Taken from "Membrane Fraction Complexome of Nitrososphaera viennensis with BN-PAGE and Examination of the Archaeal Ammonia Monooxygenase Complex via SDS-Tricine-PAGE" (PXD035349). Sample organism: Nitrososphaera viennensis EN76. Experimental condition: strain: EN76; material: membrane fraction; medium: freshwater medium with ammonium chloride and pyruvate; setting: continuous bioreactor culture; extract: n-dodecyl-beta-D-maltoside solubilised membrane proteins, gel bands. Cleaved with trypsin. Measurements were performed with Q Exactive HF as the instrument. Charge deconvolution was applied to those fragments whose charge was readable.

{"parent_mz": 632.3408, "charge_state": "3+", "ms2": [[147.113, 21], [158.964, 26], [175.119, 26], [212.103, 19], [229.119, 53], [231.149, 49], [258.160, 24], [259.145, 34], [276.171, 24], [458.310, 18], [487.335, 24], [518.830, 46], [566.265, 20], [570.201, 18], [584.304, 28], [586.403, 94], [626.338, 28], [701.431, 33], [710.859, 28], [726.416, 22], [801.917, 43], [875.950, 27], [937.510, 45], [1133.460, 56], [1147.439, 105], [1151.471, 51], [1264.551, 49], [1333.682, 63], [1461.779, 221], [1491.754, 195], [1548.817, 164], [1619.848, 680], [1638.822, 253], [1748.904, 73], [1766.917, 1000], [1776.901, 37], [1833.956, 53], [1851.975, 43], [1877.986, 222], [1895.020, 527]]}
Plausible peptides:
1. KFASPQLGNTQDVALRK, carrying a sodium ion in place of a proton (+21.982 Da) at an undetermined site: 0.40
Fragment annotation:
147.113	y1
487.335	y4
586.403	y5
1461.779	y13
1548.817	y14
1619.848	y15
1766.917	y16
276.171	b2
1748.904	b16
801.917	y15-NH3^2+
258.160	b2-H2O
259.145	b2-NH3
626.338	parent-H2O^3+
1895.020	parent